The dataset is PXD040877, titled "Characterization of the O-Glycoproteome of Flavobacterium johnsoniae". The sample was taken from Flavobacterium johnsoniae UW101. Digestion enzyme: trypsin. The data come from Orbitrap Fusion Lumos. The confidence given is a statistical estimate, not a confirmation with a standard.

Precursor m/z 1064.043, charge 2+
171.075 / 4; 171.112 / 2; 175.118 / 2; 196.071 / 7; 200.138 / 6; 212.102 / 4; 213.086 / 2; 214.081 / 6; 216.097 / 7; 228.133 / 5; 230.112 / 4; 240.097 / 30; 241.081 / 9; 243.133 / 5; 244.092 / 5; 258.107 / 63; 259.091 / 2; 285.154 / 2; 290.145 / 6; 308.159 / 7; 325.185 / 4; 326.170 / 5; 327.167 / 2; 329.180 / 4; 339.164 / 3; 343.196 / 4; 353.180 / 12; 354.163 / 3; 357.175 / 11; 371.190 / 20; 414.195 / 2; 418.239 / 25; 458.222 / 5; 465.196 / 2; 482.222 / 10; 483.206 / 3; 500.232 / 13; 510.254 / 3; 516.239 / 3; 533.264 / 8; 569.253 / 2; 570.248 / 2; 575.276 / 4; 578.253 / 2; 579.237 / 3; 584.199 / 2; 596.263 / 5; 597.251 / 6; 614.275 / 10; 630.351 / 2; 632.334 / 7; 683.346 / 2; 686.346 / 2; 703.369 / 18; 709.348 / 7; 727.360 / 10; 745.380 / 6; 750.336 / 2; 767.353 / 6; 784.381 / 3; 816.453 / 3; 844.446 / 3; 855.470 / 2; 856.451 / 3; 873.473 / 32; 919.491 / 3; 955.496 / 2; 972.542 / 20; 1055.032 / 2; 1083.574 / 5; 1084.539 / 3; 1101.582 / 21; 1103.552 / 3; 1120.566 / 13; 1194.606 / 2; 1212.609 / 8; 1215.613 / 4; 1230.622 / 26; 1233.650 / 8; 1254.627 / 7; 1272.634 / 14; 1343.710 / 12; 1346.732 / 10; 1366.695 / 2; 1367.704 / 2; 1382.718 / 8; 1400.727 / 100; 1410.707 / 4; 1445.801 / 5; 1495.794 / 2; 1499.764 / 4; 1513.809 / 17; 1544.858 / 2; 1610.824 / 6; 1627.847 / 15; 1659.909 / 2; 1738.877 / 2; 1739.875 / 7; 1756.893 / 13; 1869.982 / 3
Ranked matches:
  (ac)-TNIENIGLEEVGIAVDRDK, 30%
Peaks accounted for:
- y3, 418.239
- y4, 533.264
- y5, 632.334
- y6, 703.369
- y7, 816.453
- y8, 873.473
- y9, 972.542
- y10, 1101.582
- y11, 1230.622
- y12, 1343.710
- y13, 1400.727
- y14, 1513.809
- y15, 1627.847
- y16, 1756.893
- y17, 1869.982
- b2, 258.107
- b3, 371.190
- b4, 500.232
- b5, 614.275
- b6, 727.360
- b7, 784.381
- y4-NH3, 516.239
- y6-NH3, 686.346
- y8-H2O, 855.470
- y8-NH3, 856.451
- y10-H2O, 1083.574
- y11-H2O, 1212.609
- y13-H2O, 1382.718
- y14-H2O, 1495.794
- y15-NH3, 1610.824
- y16-H2O, 1738.877
- y16-NH3, 1739.875
- b2-H2O, 240.097
- b2-NH3, 241.081
- b3-H2O, 353.180
- b3-NH3, 354.163
- b4-H2O, 482.222
- b4-NH3, 483.206
- b5-H2O, 596.263
- b5-NH3, 597.251
- b6-H2O, 709.348
- b7-NH3, 767.353
- a2, 230.112
- a3, 343.196
- precursor-H2O++, 1055.032
- internal IG, 171.112
- internal NI-CO, 200.138
- internal EN-CO, 216.097
- internal NI, 228.133
- internal IE, 243.133
- internal EN, 244.092
- internal EE, 259.091
- internal NIG, 285.154
- internal NIE-H2O, 339.164
- internal NIE, 357.175
- internal ENIG, 414.195